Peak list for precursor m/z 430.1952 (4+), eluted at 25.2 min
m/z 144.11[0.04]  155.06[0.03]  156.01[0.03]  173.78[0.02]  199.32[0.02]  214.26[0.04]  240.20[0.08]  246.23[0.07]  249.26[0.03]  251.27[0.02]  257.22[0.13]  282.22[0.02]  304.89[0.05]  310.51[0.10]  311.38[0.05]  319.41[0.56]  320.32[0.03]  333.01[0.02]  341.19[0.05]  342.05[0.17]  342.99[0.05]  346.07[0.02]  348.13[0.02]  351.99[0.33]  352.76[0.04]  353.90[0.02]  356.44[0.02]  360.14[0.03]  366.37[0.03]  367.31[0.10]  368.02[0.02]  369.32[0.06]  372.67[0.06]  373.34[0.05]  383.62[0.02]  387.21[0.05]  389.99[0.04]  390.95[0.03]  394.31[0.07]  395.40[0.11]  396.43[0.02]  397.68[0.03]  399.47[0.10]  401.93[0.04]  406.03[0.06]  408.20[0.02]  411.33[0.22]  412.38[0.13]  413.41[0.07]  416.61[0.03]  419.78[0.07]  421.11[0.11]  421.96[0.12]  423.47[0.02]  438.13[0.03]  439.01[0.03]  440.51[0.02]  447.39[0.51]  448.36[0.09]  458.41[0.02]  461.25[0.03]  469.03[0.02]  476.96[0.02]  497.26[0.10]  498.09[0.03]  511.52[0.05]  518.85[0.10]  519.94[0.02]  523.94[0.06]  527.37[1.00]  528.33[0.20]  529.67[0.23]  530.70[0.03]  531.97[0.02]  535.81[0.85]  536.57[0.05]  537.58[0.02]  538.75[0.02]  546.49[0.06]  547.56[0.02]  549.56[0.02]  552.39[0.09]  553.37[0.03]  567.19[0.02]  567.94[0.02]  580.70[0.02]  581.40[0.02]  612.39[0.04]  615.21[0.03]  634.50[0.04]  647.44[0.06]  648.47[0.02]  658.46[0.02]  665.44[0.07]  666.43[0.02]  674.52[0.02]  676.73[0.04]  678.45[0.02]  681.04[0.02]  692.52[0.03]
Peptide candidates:
1. LDHEGIC[+57.0215]C[+57.0215]IEC[+57.0215]RR - confident
PTMs: carbamidomethylation on C7, carbamidomethylation on C8 and carbamidomethylation on C11 | Elemental formula: C67H112N24O23S3 | Precursor error: +1.3 ppm | Bonds covered: 6 of 12 | Measured neutral mass: 1716.752 Da
What each peak is: 351.99 y7³⁺ | 367.31 y5²⁺ | 447.39 y6²⁺ | 497.26 y11³⁺ | 527.37 y7²⁺ | 535.81 y12³⁺ | 552.39 b5 | 553.37 b5 13C

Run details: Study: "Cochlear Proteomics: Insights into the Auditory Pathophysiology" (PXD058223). The sample material stems from Mus musculus. Recorded for this sample: strain: BALB/c; material: cochlea. The protease used was trypsin. Acquisition details: instrument LTQ Orbitrap Velos, fragmentation CID. Fragment masses are of low resolution, good to about 0.5 m/z.